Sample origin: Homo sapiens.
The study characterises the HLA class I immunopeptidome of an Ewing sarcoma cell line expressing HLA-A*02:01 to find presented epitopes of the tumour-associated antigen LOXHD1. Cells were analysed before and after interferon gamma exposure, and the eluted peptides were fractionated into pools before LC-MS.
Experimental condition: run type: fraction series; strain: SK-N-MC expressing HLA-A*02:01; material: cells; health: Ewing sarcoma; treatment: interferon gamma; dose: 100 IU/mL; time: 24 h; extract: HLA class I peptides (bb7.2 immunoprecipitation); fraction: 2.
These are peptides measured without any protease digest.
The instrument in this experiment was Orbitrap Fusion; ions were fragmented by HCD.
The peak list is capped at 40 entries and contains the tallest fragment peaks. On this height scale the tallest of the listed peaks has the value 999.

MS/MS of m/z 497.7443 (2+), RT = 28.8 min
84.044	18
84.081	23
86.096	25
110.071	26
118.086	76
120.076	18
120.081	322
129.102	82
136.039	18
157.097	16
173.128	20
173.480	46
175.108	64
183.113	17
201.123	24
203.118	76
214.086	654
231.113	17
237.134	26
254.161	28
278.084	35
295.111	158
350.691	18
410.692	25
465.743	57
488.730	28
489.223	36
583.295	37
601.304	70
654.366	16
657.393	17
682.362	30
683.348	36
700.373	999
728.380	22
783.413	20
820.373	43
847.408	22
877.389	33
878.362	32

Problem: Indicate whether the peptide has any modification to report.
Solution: Yes, oxidation on M2.

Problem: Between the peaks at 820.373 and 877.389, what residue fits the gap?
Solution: Gap of 57.016 observed, consistent with residue mass 57.021 for glycine (G).

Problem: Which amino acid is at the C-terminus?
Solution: V (valine).

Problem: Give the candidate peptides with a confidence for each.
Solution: FM(ox)PRNGTGV [very high]

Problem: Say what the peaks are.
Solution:
  700.37 y7
  120.08 Imm-F
  295.11 b2
  118.09 y1
  175.11 y2
  465.74 precursor-64^2
  820.37 b7
  583.30 int PRNGTG
  683.35 y7-17
  877.39 b8
  682.36 y7-18
  254.16 int PR
  410.69 b7^2
  847.41 y8
  783.41 y8-64
  350.69 y7^2
  231.11 b2-64
  157.10 y2-18

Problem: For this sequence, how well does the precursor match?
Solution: That is an error of +3.9 ppm, since the calculated m/z is 497.7424.

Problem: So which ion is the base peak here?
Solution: The peak at m/z 700.373 is assigned to y7, which represents the last 7 residues (PRNGTGV), charge 1+.